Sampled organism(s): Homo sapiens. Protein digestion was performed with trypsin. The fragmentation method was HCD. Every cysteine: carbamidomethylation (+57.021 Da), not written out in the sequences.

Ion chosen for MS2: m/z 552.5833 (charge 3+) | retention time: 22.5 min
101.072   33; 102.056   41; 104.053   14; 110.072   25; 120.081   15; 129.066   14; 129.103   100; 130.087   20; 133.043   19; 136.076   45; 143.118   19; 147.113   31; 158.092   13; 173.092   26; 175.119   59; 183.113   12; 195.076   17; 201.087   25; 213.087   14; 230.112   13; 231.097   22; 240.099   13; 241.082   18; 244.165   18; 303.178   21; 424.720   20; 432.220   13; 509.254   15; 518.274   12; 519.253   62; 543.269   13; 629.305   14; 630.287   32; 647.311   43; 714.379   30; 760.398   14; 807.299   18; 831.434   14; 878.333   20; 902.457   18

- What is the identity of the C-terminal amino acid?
  Arginine, R.

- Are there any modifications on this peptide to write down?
  Yes, record deamidation on Q11.

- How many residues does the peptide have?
  13 residues long.

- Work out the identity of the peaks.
  175.119: y1, 303.178: y2, 432.220: y3, 519.253: y4, 647.311: y5, 760.398: y6, 831.434: y7, 158.092: y1-NH3, 629.305: y5-H2O, 630.287: y5-NH3, 241.082: b2-H2O, 807.299: b6-H2O, 878.333: b7-H2O, 102.056: a1, 231.097: a2, 101.072: imm Q, 133.043: imm C(cam), 136.076: imm Y

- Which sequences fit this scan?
  EECDKYALQSQ[Deamidated]QR, 90%; alternatively EECDKYALQSQQ[Deamidated]R, 10%

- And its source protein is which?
  3-ketoacyl-CoA thiolase, mitochondrial (ACAA2, P42765), residues 177 to 189.

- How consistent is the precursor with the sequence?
  Using the theoretical m/z of 552.5825, one obtains an error of +1.4 ppm.

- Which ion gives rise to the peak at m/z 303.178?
  mz=303.178; ion=y2; description=the last 2 residues (QR), charge 1+